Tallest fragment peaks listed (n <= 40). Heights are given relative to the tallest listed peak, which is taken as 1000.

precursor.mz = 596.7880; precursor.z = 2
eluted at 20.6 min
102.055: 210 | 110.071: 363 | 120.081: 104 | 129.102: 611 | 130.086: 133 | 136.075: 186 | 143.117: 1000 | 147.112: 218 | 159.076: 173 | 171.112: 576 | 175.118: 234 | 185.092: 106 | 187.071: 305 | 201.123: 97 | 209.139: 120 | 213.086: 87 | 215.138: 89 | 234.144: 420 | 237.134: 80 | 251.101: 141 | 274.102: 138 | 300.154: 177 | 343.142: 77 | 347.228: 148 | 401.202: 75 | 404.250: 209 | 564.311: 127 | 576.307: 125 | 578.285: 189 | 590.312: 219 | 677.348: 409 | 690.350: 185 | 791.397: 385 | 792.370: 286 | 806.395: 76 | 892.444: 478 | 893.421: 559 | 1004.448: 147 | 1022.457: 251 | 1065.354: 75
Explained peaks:
mz,ion
147.112,y1 +K
234.144,y2 +S
347.228,y3 +I
404.250,y4 +G
590.312,y6 +GE
677.348,y7 +S
792.370,y8 +D
893.421,y9 +T
1022.457,y10 +E
171.112,b2 +GL
300.154,b3 +E
401.202,b4 +T
129.102,y1-H2O
130.086,y1-NH3
1004.448,y10-H2O
143.117,a2
159.076,internal GE-CO
187.071,internal GE
201.123,internal IS
274.102,internal SGE
102.055,imm. E
Interpretation: GLETDSGEGISK
Posterior probability: 99%
Formula: C48H81N13O22; Theoretical neutral mass: 1191.5619 Da; Precursor error: -0.4 ppm; Cleavages seen: 9 of 11; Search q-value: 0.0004; Observed mass: 1191.561 Da; Order taken from the database: G1-L2, G7-E8

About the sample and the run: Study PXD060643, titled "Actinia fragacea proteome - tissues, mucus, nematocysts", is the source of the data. Organism of origin: Actinia fragacea. The peptides come from proteins digested with trypsin. Instrument of acquisition: Q Exactive HF.